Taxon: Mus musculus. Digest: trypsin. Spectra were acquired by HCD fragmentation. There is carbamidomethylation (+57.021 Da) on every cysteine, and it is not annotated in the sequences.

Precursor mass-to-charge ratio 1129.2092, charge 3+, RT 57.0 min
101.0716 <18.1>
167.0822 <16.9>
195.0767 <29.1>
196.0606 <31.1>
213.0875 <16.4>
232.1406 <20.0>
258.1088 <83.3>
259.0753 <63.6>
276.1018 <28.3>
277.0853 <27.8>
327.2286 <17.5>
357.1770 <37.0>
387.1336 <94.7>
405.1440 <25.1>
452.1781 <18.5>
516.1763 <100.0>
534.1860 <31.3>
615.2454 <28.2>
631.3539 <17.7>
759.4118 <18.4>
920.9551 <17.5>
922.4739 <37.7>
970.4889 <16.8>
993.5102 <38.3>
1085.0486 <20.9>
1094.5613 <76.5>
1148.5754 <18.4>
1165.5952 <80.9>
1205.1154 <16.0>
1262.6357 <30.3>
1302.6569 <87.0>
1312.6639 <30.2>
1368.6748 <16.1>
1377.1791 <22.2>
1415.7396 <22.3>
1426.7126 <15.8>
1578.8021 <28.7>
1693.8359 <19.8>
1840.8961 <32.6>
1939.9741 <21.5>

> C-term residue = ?
Residue: arginine (R).

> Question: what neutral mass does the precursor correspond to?
3384.606 Da [(m/z − 1.00728) × 3].

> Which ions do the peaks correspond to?
232.1406 = y2 +GR | 631.3539 = y6 | 759.4118 = y7 +Q | 922.4739 = y8 +Y | 993.5102 = y9 +A | 1094.5613 = y10 +T | 1165.5952 = y11 +A | 1302.6569 = y12 +H | 1415.7396 = y13 +L | 1578.8021 = y14 +Y | 1693.8359 = y15 +D | 1840.8961 = y16 +F | 920.9551 = y16++ | 1939.9741 = y17 +V | 970.4889 = y17++ | 1148.5754 = y20++ +QEV | 1205.1154 = y21++ +L | 1312.6639 = y23++ +TN | 1377.1791 = y24++ +E | 1426.7126 = y25++ +V | 277.0853 = b2 +EM[Oxidation] | 405.1440 = b3 +Q | 534.1860 = b4 +E | 1368.6748 = y24-NH3++ | 213.0875 = b2-CH4SO | 259.0753 = b2-H2O | 387.1336 = b3-H2O | 516.1763 = b4-H2O | 615.2454 = b5-H2O | 258.1088 = internal QE | 276.1018 = internal M[Oxidation]Q | 357.1770 = internal QEV | 101.0716 = imm Q

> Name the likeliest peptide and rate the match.
EM[Oxidation]QEVETNLQEVVFDYLHATAYQNTALGR - 99%

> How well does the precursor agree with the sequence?
The error is +3.7 ppm, given a calculated m/z of 1129.2050.